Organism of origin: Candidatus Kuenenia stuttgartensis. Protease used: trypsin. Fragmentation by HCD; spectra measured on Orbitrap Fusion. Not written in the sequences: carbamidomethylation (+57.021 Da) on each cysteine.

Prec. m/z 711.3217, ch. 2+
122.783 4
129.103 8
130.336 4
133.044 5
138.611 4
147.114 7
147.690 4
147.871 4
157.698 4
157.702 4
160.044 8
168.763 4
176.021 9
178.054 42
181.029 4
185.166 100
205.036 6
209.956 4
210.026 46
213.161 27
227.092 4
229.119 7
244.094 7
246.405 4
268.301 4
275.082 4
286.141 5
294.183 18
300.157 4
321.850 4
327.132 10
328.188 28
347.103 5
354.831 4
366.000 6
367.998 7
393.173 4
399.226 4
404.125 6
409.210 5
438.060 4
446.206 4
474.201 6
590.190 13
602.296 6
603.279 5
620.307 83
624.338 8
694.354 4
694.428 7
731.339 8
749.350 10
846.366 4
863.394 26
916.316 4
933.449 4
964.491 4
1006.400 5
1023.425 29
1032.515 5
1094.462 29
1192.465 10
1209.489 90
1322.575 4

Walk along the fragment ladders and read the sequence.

For the precursor at m/z 711.3217 in charge state 2+, the neutral mass is 1420.629 Da.

y ladder from the C-terminus, baseline water + proton = 19.018:
y1 147.114: +128.096 = K
y2 294.183: +147.069 = F
y3 409.210: +115.027 = D
y5 620.307: +211.097 = a gap, perhaps N + P
y6 749.350: +129.043 = E
y7 863.394: +114.044 = N
y8 1023.425: +160.031 = C(+57.02)
y9 1094.462: +71.037 = A
y10 1209.489: +115.027 = D
y11 1322.575: +113.086 = L/I
Whole peptide (MH+) minus the last y ion: 99.06 = V

Reading the b ions from the N-terminus, with a proton (1.007) as the start:
b2 213.161: +212.154 = a gap, perhaps L/I + V
b3 328.188: +115.027 = D
b4 399.226: +71.038 = A

Putting the steps together: VLDACNE[211.097]DFK. This is not a full sequence. I and L are not distinguished.

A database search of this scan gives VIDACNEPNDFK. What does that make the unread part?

PN weighs 211.096, for the gap of 211.097.
Total: 1420.629 Da calculated, 1420.629 Da from the precursor.

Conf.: very strong, 99%
Labelled peaks: a2 at 185.166, y10 at 1209.489, y5 at 620.307, y8 at 1023.425, y9 at 1094.462, b3 at 328.188, b2 at 213.161, y7 at 863.394, y2 at 294.183, y10-17 at 1192.465, y6 at 749.350, int PND at 327.132, y1-18 at 129.103, y6-18 at 731.339, int NE at 244.094, y1 at 147.114, int ID at 229.119, int CNE at 404.125, int PNDF at 474.201, y5-18 at 602.296, y3 at 409.210, imm C(cam) at 133.044, y5-17 at 603.279, int DAC at 347.103, y8-17 at 1006.400, int IDA at 300.157, b4 at 399.226, y11 at 1322.575, y7-17 at 846.366, int CN at 275.082